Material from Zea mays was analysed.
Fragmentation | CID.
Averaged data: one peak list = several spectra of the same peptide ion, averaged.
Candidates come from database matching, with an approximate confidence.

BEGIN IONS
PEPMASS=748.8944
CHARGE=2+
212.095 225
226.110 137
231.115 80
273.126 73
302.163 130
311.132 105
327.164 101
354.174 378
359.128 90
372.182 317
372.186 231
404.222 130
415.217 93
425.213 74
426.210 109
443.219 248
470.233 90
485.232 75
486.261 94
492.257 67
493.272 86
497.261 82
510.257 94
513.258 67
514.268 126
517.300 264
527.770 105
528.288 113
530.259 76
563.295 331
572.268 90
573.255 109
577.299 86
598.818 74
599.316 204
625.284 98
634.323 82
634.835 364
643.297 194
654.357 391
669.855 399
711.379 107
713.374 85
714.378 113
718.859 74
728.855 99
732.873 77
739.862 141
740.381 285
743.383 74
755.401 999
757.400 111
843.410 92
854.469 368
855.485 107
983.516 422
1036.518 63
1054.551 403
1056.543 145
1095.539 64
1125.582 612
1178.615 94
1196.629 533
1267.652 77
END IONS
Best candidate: ASAAAAAEVTHLTQR (99%)
Chemical formula: C62H105N21O22 | Calculated monoisotopic mass: 1495.7743 Da | Matched intensity: 68% | Bonds covered: 12 of 14 | Order taken from the database: T13-R15
Explained peaks: y3 +TQR at 404.222, y4 +L at 517.300, y5 +H at 654.357, y6 +T at 755.401, y7 +V at 854.469, y8 +E at 983.516, y8++ at 492.257, y9 +A at 1054.551, y9++ at 527.770, y10 +A at 1125.582, y10++ at 563.295, y11 +A at 1196.629, y11++ at 598.818, y12 +A at 1267.652, y12++ at 634.323, y13++ +A at 669.855, y14++ +S at 713.374, b5 at 372.186, b6 +A at 443.219, b7 +A at 514.268, b8 +E at 643.297, b10 +VT at 843.410, y9-H2O at 1036.518, y11-H2O at 1178.615, b3-H2O at 212.095, b5-H2O at 354.174, b6-H2O at 425.213, b8-H2O at 625.284, a7 at 486.261, p-H2O++ at 739.862, p-NH3++ at 740.381, y7 isotope at 855.485